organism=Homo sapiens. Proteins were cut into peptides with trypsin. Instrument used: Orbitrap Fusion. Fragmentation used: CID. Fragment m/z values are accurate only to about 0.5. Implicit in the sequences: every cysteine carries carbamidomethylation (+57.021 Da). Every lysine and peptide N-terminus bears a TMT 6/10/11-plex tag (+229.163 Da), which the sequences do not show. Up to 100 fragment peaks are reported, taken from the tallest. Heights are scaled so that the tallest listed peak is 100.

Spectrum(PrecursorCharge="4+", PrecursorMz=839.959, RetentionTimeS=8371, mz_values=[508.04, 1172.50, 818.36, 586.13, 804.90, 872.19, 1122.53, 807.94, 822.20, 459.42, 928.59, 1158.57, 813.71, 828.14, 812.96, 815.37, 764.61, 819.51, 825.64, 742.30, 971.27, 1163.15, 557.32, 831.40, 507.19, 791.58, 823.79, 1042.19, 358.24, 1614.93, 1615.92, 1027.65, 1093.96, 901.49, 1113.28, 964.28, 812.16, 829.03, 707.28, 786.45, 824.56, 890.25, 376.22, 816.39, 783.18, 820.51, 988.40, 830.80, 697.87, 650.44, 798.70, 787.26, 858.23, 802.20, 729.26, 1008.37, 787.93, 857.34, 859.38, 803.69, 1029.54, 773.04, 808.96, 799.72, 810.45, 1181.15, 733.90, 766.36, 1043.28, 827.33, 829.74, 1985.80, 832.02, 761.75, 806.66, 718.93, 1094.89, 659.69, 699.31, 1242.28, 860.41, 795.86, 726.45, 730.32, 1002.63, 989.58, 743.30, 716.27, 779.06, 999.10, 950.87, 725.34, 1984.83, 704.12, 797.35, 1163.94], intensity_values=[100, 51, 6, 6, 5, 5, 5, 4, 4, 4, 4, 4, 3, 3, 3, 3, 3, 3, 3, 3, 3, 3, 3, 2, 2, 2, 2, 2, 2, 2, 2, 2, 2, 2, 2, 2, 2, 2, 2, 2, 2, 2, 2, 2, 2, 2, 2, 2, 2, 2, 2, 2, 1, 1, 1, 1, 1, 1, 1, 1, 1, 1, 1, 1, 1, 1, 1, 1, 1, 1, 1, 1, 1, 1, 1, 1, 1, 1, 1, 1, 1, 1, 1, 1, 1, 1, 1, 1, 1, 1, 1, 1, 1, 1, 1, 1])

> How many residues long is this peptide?
It contains 27 residues.

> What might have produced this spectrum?
QPSGDSGLAAETSAISQDLEGVPPSKK
ID confidence: secure

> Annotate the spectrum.
y4²⁺ 459.42
y5²⁺ 508.04
y7²⁺ 586.13
b14-H2O²⁺ 742.30
y10²⁺ 764.61
b15²⁺ 807.94
y12²⁺ 872.19
y13²⁺ 928.59
b20²⁺ 1093.96
b22-H2O²⁺ 1163.15
b22²⁺ 1172.50
b15 1614.93
b15 iso1 1615.92